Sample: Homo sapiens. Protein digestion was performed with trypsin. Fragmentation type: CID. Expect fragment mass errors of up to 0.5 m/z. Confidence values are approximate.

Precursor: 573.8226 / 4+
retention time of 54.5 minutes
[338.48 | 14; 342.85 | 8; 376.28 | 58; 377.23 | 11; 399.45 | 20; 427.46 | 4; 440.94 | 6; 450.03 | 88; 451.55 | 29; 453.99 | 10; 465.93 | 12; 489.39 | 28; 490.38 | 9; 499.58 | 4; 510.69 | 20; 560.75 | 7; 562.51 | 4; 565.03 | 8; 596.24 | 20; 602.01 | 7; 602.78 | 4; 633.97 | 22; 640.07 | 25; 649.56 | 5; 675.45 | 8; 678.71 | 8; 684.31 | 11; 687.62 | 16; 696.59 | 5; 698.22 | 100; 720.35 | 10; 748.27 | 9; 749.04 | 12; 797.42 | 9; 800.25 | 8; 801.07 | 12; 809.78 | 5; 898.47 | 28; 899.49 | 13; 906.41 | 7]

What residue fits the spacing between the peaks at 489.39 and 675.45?
Between the peaks lies a gap of 186.06, matching tryptophan (W), for which the residue mass is 186.08.

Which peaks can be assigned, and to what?
y3++ 338.48
b5++ 342.85
y1 376.28
y1 isotope 377.23
b7++ 450.03
y5++ 451.55
y2 489.39
y2 isotope 490.38
b4-NH3 596.24
y9++ 649.56
y3 675.45
b5 684.31
b12++ 696.59
y10++ 698.22
y11++ 748.27
b6 797.42
b7 898.47
b7 isotope 899.49

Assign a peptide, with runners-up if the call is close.
[+229.1629]-DGPNALTPPPTTPEWIK[+229.1629]
Confidence in the match: very high